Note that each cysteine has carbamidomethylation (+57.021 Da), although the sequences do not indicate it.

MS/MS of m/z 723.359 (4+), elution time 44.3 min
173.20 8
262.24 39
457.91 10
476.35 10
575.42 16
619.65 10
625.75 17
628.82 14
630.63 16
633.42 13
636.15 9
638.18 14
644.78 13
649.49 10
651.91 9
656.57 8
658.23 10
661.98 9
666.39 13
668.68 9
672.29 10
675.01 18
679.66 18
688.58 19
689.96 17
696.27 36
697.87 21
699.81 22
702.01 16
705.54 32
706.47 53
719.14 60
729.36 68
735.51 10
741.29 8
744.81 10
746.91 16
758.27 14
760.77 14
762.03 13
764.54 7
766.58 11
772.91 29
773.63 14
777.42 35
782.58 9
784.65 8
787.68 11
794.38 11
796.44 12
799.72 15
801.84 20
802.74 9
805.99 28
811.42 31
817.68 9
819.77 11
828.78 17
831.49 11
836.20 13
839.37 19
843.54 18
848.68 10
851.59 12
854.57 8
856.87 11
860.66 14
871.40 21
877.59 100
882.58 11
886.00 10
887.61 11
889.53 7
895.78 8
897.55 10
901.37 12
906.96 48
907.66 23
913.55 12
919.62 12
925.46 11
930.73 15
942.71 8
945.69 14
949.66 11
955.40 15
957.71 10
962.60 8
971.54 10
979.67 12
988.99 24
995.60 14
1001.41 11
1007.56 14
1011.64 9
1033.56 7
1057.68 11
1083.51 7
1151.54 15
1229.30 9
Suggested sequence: TASFSVREESGHSLKSSVSHAMVVDSR
Assignment confidence: 0.99
Intensity explained: 37%
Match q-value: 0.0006
Taxon: Pogona vitticeps
Order not fixed by the main ion series: T1-A2, S3-E9, S10-G11, H12-S13, K15-V18, V24-D25, S26-R27
Fragment assignments: 877.59 b25+++; 729.36 b21+++; 719.14 parent-H2O++++; 706.47 y6+; 906.96 y25+++; 262.24 y2+; 777.42 y7+; 705.54 b20+++; 988.99 b19++; 688.58 b13++; 702.01 y13++; 575.42 y5+; 1151.54 b11+; 945.69 b18++; 1007.56 b9+; 1001.41 y9+; 1057.68 b20++; 476.35 y4+; 942.71 y18++; 173.20 b2+; 1083.51 y10-NH3+

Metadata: The sample derives from Pogona vitticeps. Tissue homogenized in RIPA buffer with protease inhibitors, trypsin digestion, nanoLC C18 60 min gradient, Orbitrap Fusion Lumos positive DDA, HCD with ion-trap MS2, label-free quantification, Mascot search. Digestion protease: trypsin. Data were collected on Orbitrap Fusion Lumos. Low-resolution MS/MS; allow 0.5 m/z on fragment masses.